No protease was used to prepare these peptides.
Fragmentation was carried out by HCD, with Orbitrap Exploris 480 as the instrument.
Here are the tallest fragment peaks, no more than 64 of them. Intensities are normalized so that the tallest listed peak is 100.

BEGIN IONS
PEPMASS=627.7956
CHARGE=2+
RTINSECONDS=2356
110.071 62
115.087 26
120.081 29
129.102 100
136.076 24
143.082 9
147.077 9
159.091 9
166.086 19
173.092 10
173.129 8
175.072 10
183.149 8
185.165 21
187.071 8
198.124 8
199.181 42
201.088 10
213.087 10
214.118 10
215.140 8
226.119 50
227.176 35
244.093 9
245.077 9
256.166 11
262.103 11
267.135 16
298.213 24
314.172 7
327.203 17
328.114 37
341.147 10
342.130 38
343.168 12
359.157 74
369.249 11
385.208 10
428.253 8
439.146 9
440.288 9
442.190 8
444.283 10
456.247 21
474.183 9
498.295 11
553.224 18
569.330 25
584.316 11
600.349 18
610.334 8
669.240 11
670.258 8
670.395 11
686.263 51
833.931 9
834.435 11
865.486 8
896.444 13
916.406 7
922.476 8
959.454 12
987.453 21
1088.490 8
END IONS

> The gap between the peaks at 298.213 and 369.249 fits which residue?
The match is alanine (A): gap 71.036, residue mass 71.037.

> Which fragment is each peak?
262.103 = y2 +QD, 359.157 = y3 +P, 474.183 = y4 +D, 686.263 = y6 +PD, 227.176 = b2 +LL, 298.213 = b3 +A, 369.249 = b4 +A, 440.288 = b5 +A, 569.330 = b6 +E, 896.444 = b9 +PDD, 244.093 = y2-H2O, 245.077 = y2-NH3, 341.147 = y3-H2O, 342.130 = y3-NH3, 669.240 = y6-NH3, 199.181 = a2, 214.118 = int(AAA), 256.166 = int(LAA), 327.203 = int(LAAA), 328.114 = int(PDD), 553.224 = int(PDDPQ)

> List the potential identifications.
LLAAAEPDDPQD
Estimated probability: 99%
Could also be: none

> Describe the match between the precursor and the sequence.
The theoretical value, m/z 627.7961, yields a relative error of -0.7 ppm.

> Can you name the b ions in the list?
b2, b3, b4, b5, b6 and b9.

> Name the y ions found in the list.
y2, y3, y4 and y6.

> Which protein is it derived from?
Ubiquitin-conjugating enzyme E2 K (UBE2K, P61086, Homo sapiens), residues 116 to 127.